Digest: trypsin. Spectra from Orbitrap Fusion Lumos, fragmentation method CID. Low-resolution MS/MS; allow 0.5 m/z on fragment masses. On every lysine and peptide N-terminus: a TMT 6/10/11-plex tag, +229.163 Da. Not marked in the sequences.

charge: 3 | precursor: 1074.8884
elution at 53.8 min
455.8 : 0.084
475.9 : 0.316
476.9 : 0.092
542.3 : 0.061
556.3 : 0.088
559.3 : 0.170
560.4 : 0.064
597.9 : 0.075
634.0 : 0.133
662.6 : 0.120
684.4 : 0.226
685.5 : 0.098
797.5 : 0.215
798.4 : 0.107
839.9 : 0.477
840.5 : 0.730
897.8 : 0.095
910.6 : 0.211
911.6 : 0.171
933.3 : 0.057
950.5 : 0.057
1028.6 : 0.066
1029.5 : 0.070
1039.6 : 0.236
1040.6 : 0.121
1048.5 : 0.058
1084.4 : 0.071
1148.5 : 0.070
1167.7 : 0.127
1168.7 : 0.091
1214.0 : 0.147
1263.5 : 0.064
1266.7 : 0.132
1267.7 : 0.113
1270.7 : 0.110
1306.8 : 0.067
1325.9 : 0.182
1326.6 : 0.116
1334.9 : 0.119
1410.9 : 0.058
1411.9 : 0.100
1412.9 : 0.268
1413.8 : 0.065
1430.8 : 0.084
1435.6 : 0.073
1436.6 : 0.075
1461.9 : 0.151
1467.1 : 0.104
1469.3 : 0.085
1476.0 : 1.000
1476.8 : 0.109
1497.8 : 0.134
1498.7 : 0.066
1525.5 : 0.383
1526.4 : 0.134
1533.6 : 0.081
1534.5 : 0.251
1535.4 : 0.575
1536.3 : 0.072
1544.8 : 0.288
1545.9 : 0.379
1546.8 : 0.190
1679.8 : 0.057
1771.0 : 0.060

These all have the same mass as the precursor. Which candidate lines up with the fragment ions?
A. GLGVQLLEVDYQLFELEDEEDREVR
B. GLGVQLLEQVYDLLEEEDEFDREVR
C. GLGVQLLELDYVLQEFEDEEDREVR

Candidate B.

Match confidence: 99%
Assigned peaks: 455.8 is b7²⁺, 475.9 is y7²⁺, 542.3 is y4-NH3, 556.3 is b4, 559.3 is y4, 560.4 is y4 13C, 597.9 is y9²⁺, 634.0 is b10²⁺, 662.6 is y10²⁺, 684.4 is b5, 685.5 is b5 13C, 797.5 is b6, 798.4 is b6 13C, 839.9 is y13²⁺, 897.8 is y14²⁺, 910.6 is b7, 1028.6 is y16²⁺, 1039.6 is b8, 1040.6 is b8 13C, 1048.5 is y8-NH3, 1167.7 is b9, 1168.7 is b9 13C, 1214.0 is y19²⁺, 1266.7 is b10, 1267.7 is b10 13C, 1410.9 is b22²⁺, 1411.9 is b11-H2O or y23²⁺, 1435.6 is y11-NH3, 1436.6 is y11-NH3 13C, 1544.8 is b12, 1771.0 is b14